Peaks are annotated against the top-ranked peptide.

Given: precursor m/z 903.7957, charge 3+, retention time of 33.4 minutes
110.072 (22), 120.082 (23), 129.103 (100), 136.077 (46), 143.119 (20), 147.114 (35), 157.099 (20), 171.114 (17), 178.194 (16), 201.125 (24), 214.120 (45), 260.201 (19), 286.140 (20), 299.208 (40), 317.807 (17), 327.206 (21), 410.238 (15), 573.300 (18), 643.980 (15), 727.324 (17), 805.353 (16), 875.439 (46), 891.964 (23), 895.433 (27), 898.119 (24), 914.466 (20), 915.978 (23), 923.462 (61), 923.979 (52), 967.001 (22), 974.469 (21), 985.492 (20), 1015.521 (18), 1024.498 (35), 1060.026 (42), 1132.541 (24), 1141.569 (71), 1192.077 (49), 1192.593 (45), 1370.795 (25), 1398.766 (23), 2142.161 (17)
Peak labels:
  110.072 imm(H)
  129.103 a(2)+
  136.077 imm(Y)
  143.119 int GL-CO
  147.114 y(1)+
  157.099 b(2)+
  171.114 int GL
  214.120 b(3)+
  260.201 y(2)+
  299.208 a(4)+
  327.206 b(4)+
  410.238 b(5)-H2O+
  573.300 b(6)-H2O+
  898.119 parent-NH3+++
  914.466 y(18)-H2O++
  923.462 y(18)++
  1015.521 y(20)-H2O++
  1024.498 y(20)++
  1060.026 y(21)++
  1132.541 y(22)-H2O++
  1141.569 y(22)++
  1192.077 y(23)++
Putative peptide: GVGLTYATTPM[Oxidation]GADHTAGYAVATNILK (very likely)
Modifications: oxidation on M11; Elemental formula: C119H189N31O39S; Calculated monoisotopic mass: 2708.3480 Da; Mass error: +6.4 ppm; Intensity explained: 61%; Bonds covered: 9 of 26; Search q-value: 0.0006; Protein: Aldehyde ferredoxin oxidoreductase (C3Y92_00790, A0A4V0YQC8); Position in protein: 427-453; Observed mass: 2708.365 Da; Order not fixed by the main ion series: G1-V2, P10-I25

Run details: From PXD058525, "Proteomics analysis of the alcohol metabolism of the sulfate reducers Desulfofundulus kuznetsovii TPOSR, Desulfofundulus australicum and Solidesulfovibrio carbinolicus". Conditions of this sample: material: cells; genotype: wild type; treatment: electron donor: methanol; dose: 20 mM; medium: sulfate basal medium with cobalt and vitamin B12; time: mid-exponential phase. Proteins were digested with trypsin. Acquisition: HCD on Orbitrap Exploris 480.